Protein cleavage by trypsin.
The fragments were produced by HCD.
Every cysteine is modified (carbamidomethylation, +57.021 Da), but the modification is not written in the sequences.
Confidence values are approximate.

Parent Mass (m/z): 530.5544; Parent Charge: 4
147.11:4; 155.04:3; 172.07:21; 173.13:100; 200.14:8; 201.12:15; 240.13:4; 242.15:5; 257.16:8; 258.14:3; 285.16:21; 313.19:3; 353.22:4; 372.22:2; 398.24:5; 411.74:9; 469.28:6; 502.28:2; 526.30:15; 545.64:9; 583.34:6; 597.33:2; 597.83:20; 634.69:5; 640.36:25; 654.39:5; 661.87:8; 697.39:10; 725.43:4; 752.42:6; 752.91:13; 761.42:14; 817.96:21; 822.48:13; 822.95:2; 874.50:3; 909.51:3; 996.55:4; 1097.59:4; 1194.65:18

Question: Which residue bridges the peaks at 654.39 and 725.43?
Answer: The gap comes to 71.04. The residue that fits is alanine (A), residue mass 71.04.

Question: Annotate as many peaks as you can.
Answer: 147.11 y1+ +K, 372.22 y3+ +PQ, 469.28 y4+ +P, 526.30 y5+ +G, 654.39 y6+ +K, 725.43 y7+ +A, 822.48 y8+ +P, 411.74 y8++, 909.51 y9+ +S, 996.55 y10+ +S, 1097.59 y11+ +T, 1194.65 y12+ +P, 597.83 y12++, 661.87 y13++ +K, 697.39 y14++ +A, 761.42 y15++ +Q, 817.96 y16++ +L, 545.64 y16+++, 640.36 y19+++ +GNI, 201.12 b2+ +SL, 258.14 b3+ +G, 257.16 y2-H2O+, 752.42 y15-H2O++, 752.91 y15-NH3++, 240.13 b3-H2O+, 597.33 b12-NH3++, 173.13 a2+, 172.07 GN internal, 200.14 AK internal, 242.15 LQ internal, 285.16 LGN internal, 313.19 LQA internal, 398.24 LGNI internal

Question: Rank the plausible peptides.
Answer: SLGNILQAKPTSSPAKGPPQK
Posterior probability: 99%
Not ruled out: none

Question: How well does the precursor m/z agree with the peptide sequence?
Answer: The calculated m/z is 530.5522, so the error is +4.1 ppm.

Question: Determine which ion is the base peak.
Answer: The m/z 173.13 peak is a2+, meaning the first 2 residues (SL), charge 1+, minus CO.